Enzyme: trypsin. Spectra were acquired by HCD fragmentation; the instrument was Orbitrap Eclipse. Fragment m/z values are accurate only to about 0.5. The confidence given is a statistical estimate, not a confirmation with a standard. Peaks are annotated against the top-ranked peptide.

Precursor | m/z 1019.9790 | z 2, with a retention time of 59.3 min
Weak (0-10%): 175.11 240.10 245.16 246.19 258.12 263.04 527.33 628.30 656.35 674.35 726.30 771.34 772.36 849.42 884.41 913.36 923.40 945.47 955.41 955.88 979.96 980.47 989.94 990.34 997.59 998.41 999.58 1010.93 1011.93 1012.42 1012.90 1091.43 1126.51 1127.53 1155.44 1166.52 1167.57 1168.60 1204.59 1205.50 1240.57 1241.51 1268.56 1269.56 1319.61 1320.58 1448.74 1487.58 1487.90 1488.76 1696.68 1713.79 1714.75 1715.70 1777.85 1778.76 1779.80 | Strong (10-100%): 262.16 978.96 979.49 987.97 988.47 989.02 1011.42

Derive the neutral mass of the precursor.
In daltons, 2037.943, from (m/z − 1.00728) × 2.

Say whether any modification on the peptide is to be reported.
Yes, report oxidation on M13.

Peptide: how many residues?
Number of residues: 16.

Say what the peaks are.
175.11 y1 | 262.16 y2 | 771.34 b6 | 772.36 b6 13C | 884.41 b7 | 913.36 y7 | 979.49 b8-H2O | 997.59 b8 | 1010.93 prec-H2O++ | 1126.51 b9 | 1127.53 b9 13C | 1240.57 b10 | 1241.51 b10 13C | 1268.56 y10 | 1269.56 y10 13C | 1777.85 b14 | 1778.76 b14 13C

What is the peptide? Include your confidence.
EQIREDILENQFM[Oxidation]DSR
Match confidence: 0.99